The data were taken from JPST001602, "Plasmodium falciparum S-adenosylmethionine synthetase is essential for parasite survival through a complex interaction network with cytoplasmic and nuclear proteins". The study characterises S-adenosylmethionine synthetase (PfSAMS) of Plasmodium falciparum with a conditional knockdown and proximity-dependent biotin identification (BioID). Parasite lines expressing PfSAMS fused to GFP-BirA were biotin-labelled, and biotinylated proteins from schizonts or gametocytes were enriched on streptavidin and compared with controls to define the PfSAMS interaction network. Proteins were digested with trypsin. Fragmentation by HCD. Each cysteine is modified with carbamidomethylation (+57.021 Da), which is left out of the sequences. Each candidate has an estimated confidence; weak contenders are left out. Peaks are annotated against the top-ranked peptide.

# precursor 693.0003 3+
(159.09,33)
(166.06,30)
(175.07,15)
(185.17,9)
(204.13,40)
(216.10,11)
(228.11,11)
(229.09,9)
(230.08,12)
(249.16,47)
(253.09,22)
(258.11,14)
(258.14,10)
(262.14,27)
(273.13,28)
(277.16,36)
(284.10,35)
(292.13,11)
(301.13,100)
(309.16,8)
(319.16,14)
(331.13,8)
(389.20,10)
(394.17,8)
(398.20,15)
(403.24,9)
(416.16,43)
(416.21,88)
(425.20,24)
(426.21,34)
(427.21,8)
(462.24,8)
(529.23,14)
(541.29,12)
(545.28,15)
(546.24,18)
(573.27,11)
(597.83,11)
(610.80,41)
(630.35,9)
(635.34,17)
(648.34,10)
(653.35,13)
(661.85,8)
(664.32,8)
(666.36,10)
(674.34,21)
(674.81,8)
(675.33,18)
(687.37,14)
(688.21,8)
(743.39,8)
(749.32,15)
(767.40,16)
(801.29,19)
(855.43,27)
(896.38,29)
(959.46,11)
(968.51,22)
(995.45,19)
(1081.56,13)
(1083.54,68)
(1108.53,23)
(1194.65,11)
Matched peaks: 416.21 y4, 204.13 y2, 767.40 y7, 175.07 b2, 398.20 y4-H2O, 258.11 b3-H2O, 319.16 y3, 1081.56 y10, 653.35 y12-NH3++, 541.29 y10++, 1194.65 y11, 597.83 y11++, 630.35 y6, 661.85 y12++, 331.13 internal TND, 743.39 y13++
ID: SSTNDSYQLSNIHTIPN[Deamidated]GK
Conf.: 0.99
Modified residues: deamidation on N17; Theoretical neutral mass: 2075.9760 Da; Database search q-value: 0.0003; Precursor neutral mass: 2075.979 Da; Stretches of unproven order: T3-S6, S10-I12, T14-I15, G18-K19